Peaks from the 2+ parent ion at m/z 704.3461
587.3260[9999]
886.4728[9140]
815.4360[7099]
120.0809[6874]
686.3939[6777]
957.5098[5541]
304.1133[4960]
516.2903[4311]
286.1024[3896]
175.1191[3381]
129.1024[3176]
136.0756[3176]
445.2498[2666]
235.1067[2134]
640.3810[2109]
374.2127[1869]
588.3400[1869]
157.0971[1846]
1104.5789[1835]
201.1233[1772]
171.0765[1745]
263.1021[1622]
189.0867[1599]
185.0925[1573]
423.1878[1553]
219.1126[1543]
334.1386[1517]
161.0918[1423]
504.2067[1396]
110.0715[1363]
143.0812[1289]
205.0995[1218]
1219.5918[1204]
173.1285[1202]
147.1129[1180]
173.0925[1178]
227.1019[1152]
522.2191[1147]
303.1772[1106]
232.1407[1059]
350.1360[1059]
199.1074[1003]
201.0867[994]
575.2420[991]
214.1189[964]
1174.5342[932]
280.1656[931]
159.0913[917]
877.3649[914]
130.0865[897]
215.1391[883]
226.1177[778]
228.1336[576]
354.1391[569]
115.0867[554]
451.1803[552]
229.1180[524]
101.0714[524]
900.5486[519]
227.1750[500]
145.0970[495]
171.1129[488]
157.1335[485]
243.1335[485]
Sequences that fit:
  TSDFAAEVAAAAAGR (firm)
Modified residues: none; Molecular formula: C59H94N18O22; Calculated monoisotopic mass: 1406.6790 Da; Error: -1.0 ppm; Intensity explained: 75%; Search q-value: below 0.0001; Observed mass: 1406.678 Da
Ions assigned:
587.3260[9999] = y7
886.4728[9140] = y10
815.4360[7099] = y9
120.0809[6874] = F immonium
686.3939[6777] = y8
957.5098[5541] = y11
304.1133[4960] = b3
516.2903[4311] = y6
286.1024[3896] = b3-H2O
175.1191[3381] = y1
129.1024[3176] = ?
136.0756[3176] = ?
445.2498[2666] = y5
235.1067[2134] = int DF-CO
640.3810[2109] = ?
374.2127[1869] = y4
588.3400[1869] = ?
157.0971[1846] = ?
1104.5789[1835] = y12
201.1233[1772] = int EV-CO
171.0765[1745] = b2-H2O
263.1021[1622] = int DF
189.0867[1599] = b2
185.0925[1573] = ?
423.1878[1553] = a4
219.1126[1543] = int FA
334.1386[1517] = int DFA
161.0918[1423] = a2
504.2067[1396] = b5-H2O
110.0715[1363] = ?
143.0812[1289] = int AA
205.0995[1218] = ?
1219.5918[1204] = ?
173.1285[1202] = ?
147.1129[1180] = ?
173.0925[1178] = int AE-CO
227.1019[1152] = ?
522.2191[1147] = b5
303.1772[1106] = y3
232.1407[1059] = y2
350.1360[1059] = int SDF
199.1074[1003] = ?
201.0867[994] = int AE
575.2420[991] = b6-H2O
214.1189[964] = int AAA
1174.5342[932] = ?
280.1656[931] = ?
159.0913[917] = ?
877.3649[914] = ?
130.0865[897] = ?
215.1391[883] = ?
226.1177[778] = ?
228.1336[576] = ?
354.1391[569] = ?
115.0867[554] = int AA-CO
451.1803[552] = b4
229.1180[524] = int EV
101.0714[524] = ?
900.5486[519] = ?
227.1750[500] = ?
145.0970[495] = ?
171.1129[488] = int VA
157.1335[485] = ?
243.1335[485] = ?

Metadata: Proteins were digested with trypsin. Acquisition instrument: Q Exactive.